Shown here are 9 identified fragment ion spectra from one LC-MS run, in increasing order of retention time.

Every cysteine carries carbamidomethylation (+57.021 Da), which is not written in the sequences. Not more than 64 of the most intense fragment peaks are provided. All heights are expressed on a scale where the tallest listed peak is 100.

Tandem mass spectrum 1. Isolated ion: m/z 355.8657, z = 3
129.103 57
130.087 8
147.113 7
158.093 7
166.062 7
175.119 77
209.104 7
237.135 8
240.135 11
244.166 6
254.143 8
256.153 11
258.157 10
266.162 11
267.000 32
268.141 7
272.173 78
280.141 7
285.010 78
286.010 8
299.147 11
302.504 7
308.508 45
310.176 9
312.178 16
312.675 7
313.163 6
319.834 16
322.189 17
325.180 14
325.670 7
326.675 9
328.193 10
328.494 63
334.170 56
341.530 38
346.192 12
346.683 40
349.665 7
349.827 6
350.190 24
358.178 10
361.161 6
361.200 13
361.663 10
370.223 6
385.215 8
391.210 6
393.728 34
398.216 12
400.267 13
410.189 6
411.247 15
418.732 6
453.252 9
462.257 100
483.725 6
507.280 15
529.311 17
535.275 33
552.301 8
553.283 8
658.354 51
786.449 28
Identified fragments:
175.119 y1
272.173 y2
400.267 y3
529.311 y4
658.354 y5
786.449 y6
393.728 y6++
462.257 y7++
308.508 y7+++
280.141 b2
158.093 y1-NH3
256.153 y4-H2O++
385.215 y6-NH3++
453.252 y7-H2O++
391.210 b3-NH3
350.190 precursor-NH3+++
Candidates, best first:
1. [+43.0058]-VHKEEKPR | 99%
Formula: C45H76N16O14
Mass error: +2.4 ppm
Residues the ladder does not order: none

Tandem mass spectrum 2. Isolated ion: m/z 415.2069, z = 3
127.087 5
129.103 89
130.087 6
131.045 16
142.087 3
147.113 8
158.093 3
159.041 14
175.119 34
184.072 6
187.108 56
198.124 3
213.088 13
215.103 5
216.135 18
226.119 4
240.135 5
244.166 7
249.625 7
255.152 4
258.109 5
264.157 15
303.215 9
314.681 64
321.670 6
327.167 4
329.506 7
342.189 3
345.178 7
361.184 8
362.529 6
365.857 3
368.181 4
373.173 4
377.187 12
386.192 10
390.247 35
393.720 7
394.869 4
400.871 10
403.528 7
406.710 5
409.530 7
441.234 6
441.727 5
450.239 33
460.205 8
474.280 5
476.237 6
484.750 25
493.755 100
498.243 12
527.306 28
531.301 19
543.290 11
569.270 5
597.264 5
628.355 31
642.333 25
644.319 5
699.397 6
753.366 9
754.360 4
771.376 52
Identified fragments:
175.119 y1
303.215 y2
390.247 y3
527.306 y4
264.157 y4++
642.333 y5
321.670 y5++
771.376 y6
386.192 y6++
450.239 y7++
493.755 y8++
329.506 y8+++
543.290 y9++
362.529 y9+++
159.041 b1
258.109 b2
158.093 y1-NH3
255.152 y4-H2O++
753.366 y6-H2O
377.187 y6-H2O++
441.234 y7-H2O++
441.727 y7-NH3++
484.750 y8-H2O++
131.045 a1
409.530 precursor-NH3+++
187.108 internal-VS
198.124 internal-SK-H2O
216.135 internal-SK
327.167 internal-SKE-H2O
345.178 internal-SKE
373.173 internal-KED
460.205 internal-SKED
Candidates, best first:
1. [+43.0058]-DVSKEDHSKR | 99%
Formula: C49H82N18O20
Mass error: +2.9 ppm
Residues the ladder does not order: none

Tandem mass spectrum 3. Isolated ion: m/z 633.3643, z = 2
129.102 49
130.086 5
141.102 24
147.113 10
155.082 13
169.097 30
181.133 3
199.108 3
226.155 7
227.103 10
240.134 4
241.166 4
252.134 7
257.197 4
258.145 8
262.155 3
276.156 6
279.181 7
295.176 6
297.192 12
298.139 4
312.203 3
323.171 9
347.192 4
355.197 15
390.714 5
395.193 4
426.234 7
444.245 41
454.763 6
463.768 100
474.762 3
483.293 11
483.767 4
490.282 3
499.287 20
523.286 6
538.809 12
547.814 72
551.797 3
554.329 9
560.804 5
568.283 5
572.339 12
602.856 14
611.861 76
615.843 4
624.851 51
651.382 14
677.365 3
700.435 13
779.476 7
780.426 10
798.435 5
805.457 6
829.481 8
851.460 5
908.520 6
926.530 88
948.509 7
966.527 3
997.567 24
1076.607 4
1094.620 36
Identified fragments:
147.113 y1
276.156 y2
347.192 y3
444.245 y4
572.339 y5
700.435 y6
829.481 y7
926.530 y8
463.768 y8++
997.567 y9
499.287 y9++
1094.620 y10
547.814 y10++
129.102 y1-H2O
130.086 y1-NH3
258.145 y2-H2O
426.234 y4-H2O
554.329 y5-H2O
908.520 y8-H2O
454.763 y8-H2O++
490.282 y9-H2O++
1076.607 y10-H2O
538.809 y10-H2O++
252.134 b2-NH3
323.171 b3-NH3
677.365 b6-NH3
805.457 b7-NH3
551.797 b10-NH3++
241.166 a2
312.203 a3
624.851 precursor-NH3++
141.102 internal-PA-CO
169.097 internal-PA
199.108 internal-PE-CO
226.155 internal-KP
227.103 internal-PE
257.197 internal-KK
297.192 internal-KPA
298.139 internal-APE
355.197 internal-PEK
395.193 internal-PAPE
483.293 internal-PEKK
523.286 internal-PAPEK
651.382 internal-PAPEKK
Candidates, best first:
1. [+43.0058]-KPAPEKKPAEK | 99%
Formula: C56H96N16O17
Mass error: +0.1 ppm
Residues the ladder does not order: none

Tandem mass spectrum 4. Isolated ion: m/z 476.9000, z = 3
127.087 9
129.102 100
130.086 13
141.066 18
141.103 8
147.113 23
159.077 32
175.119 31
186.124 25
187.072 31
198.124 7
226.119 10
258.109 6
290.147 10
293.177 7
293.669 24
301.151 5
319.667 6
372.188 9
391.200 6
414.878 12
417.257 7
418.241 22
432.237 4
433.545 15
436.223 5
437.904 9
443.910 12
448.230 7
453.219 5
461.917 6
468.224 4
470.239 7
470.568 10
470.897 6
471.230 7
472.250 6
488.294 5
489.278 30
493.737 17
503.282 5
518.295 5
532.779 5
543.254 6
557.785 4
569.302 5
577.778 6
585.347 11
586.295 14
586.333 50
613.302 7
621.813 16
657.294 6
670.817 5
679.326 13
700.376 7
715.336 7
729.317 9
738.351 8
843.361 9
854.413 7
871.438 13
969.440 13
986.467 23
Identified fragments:
175.119 y1
290.147 y2
418.241 y3
489.278 y4
586.333 y5
293.669 y5++
700.376 y6
871.438 y8
436.223 y8++
986.467 y9
493.737 y9++
557.785 y10++
586.295 y11++
391.200 y11+++
621.813 y12++
414.878 y12+++
679.326 y13++
453.219 y13+++
187.072 b2
258.109 b3
729.317 b8
843.361 b9
472.250 y4-NH3
569.302 y5-NH3
854.413 y8-NH3
969.440 y9-NH3
577.778 y11-NH3++
613.302 y12-NH3++
670.817 y13-NH3++
159.077 a2
470.897 precursor-H2O+++
186.124 internal-GK
301.151 internal-GKD
372.188 internal-DAGK
471.230 precursor-H2O+++ isotope
Candidates, best first:
1. ADAGKDGNNPAKN[+0.9840]R | 99%
Formula: C56H93N21O23
Mass error: +2.0 ppm
Residues the ladder does not order: G7-N8

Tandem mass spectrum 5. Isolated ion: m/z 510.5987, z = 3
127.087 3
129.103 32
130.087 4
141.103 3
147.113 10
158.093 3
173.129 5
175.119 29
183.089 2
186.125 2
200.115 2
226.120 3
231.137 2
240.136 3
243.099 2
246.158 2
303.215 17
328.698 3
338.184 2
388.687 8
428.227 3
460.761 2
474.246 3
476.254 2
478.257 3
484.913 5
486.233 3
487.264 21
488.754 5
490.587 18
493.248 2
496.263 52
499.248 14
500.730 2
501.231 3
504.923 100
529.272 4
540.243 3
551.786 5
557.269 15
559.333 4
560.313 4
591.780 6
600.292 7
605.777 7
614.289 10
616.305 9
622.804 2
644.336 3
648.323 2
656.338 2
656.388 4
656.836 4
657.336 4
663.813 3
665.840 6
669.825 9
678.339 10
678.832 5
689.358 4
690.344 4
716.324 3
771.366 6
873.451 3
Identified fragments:
175.119 y1
303.215 y2
560.313 y4
689.358 y5
487.264 y7++
551.786 y8++
616.305 y9++
665.840 y10++
200.115 b1
428.227 b3
557.269 b4
614.289 b9++
678.339 b10++
158.093 y1-NH3
478.257 y7-H2O++
656.836 y10-H2O++
657.336 y10-NH3++
540.243 b4-NH3
605.777 b9-NH3++
669.825 b10-NH3++
529.272 a4
504.923 precursor-NH3+++
Candidates, best first:
1. [+43.0058]-RVEEQREQEKR | 99%
Formula: C60H104N24O23
Mass error: +2.4 ppm
Residues the ladder does not order: Q5-R6, Q8-E9

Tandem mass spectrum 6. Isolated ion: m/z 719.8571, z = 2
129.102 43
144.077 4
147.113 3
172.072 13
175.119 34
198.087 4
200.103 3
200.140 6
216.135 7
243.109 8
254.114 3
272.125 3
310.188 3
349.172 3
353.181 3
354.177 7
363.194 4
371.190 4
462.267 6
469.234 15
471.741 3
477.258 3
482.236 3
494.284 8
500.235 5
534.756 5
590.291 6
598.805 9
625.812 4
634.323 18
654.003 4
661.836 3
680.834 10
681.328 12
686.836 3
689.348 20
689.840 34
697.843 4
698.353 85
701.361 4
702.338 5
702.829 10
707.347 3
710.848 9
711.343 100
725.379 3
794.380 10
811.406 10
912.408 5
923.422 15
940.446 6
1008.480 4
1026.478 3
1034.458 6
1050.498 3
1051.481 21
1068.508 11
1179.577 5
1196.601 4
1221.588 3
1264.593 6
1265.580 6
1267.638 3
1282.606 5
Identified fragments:
175.119 y1
494.284 y3
811.406 y6
940.446 y7
1068.508 y8
534.756 y8++
1196.601 y9
598.805 y9++
1267.638 y10
634.323 y10++
172.072 b1
243.109 b2
1264.593 b10
477.258 y3-NH3
707.347 y5-NH3
794.380 y6-NH3
923.422 y7-NH3
1050.498 y8-H2O
1051.481 y8-NH3
1179.577 y9-NH3
590.291 y9-NH3++
625.812 y10-NH3++
354.177 b3-NH3
482.236 b4-NH3
144.077 a1
710.848 precursor-H2O++
711.343 precursor-NH3++
200.140 internal-AK
Candidates, best first:
1. [+43.0058]-QAKQESTEYRR | 99%
Formula: C58H95N21O22
Mass error: +2.5 ppm
Residues the ladder does not order: S6-E8, Y9-R10

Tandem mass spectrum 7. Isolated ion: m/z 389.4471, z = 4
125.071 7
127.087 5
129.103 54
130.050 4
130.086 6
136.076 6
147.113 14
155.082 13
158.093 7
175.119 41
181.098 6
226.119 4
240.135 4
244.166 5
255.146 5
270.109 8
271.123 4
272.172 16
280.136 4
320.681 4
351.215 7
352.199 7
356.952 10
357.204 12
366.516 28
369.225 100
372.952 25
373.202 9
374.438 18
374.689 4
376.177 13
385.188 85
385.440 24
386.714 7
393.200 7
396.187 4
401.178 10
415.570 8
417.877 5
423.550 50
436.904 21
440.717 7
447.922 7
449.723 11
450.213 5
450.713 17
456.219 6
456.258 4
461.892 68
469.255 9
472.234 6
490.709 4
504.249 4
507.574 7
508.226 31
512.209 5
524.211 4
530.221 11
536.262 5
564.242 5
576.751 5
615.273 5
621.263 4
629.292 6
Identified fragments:
175.119 y1
272.172 y2
369.225 y3
320.681 y5++
449.723 y7++
423.550 y10+++
461.892 y11+++
536.262 b8++
396.187 b9+++
158.093 y1-NH3
255.146 y2-NH3
351.215 y3-H2O
352.199 y3-NH3
440.717 y7-H2O++
270.109 b2-NH3
271.123 b4-NH3++
385.188 precursor-NH3++++
401.178 internal-ERD
530.221 internal-EERD
385.440 precursor-NH3++++ isotope
Candidates, best first:
1. [+43.0058]-KDDRVEERDPPR | 99%
Formula: C62H103N23O24
Mass error: +3.0 ppm
Residues the ladder does not order: D3-V5

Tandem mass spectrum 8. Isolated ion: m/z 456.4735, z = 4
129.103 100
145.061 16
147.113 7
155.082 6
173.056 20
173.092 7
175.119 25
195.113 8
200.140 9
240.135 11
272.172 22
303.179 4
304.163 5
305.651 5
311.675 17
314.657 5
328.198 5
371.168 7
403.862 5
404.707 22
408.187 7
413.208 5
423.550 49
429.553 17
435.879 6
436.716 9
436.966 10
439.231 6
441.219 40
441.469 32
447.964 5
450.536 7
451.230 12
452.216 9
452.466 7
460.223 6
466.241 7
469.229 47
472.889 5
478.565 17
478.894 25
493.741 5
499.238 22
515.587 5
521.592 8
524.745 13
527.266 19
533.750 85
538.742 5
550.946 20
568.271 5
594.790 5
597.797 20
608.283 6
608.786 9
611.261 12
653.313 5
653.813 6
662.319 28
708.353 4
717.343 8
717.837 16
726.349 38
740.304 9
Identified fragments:
175.119 y1
303.179 y2
466.241 y3
311.675 y4++
404.707 y6++
469.229 y7++
533.750 y8++
597.797 y9++
662.319 y10++
726.349 y11++
527.266 y12+++
550.946 y13+++
173.056 b1
460.223 y7-H2O++
524.745 y8-H2O++
653.313 y10-H2O++
717.343 y11-H2O++
717.837 y11-NH3++
499.238 b8-H2O++
145.061 a1
452.216 precursor-NH3++++
200.140 internal-AK
328.198 internal-AKQ
452.466 precursor-NH3++++ isotope
653.813 y10-H2O++ isotope
Candidates, best first:
1. [+43.0058]-EAKQEKEEADRYQR | 99%
Formula: C74H119N25O29
Mass error: +2.4 ppm
Residues the ladder does not order: A9-D10

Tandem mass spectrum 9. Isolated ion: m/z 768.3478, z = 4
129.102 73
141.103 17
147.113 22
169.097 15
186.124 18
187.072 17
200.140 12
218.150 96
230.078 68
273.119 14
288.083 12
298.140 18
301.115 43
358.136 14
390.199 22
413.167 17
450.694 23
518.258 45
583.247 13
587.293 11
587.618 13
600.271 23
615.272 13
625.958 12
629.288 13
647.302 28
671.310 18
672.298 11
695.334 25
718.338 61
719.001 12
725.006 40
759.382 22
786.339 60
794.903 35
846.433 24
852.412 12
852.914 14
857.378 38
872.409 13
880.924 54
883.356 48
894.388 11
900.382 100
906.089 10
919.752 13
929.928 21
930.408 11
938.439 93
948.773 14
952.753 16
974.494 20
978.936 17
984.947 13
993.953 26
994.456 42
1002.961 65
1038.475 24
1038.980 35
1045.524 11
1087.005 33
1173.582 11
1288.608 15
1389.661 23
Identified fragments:
147.113 y1
218.150 y2
390.199 y4
518.258 y6
647.302 y7
718.338 y8
846.433 y9
974.494 y10
1045.524 y11
1173.582 y12
587.293 y12++
1288.608 y13
1389.661 y14
695.334 y14++
759.382 y15++
794.903 y16++
852.412 y17++
880.924 y18++
587.618 y18+++
671.310 b7
129.102 y1-H2O
200.140 y2-H2O
629.288 y7-H2O
872.409 y18-NH3++
993.953 y20-NH3++
298.140 internal-PAE
301.115 internal-EGN
358.136 internal-NGDA
852.914 y17++ isotope
994.456 y20-NH3++ isotope
Candidates, best first:
1. [+42.0106]-ADAGKEGNNPAENGDAKTDQAQKAEGAGDAK | 85%
Formula: C122H196N40O53
Mass error: -8.1 ppm
Residues the ladder does not order: A1-G7, N8-N13, G26-A27, G28-D29

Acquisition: Organism(s): Homo sapiens. Sample conditions: clinical group: histologically normal; time: adult; material: natural killer cells; extract: basic reversed-phase peptide fractionation; method: basic reversed-phase fractionation, LTQ Orbitrap Elite; fraction: 05. The proteins underwent trypsin digestion. Spectra were acquired by HCD fragmentation.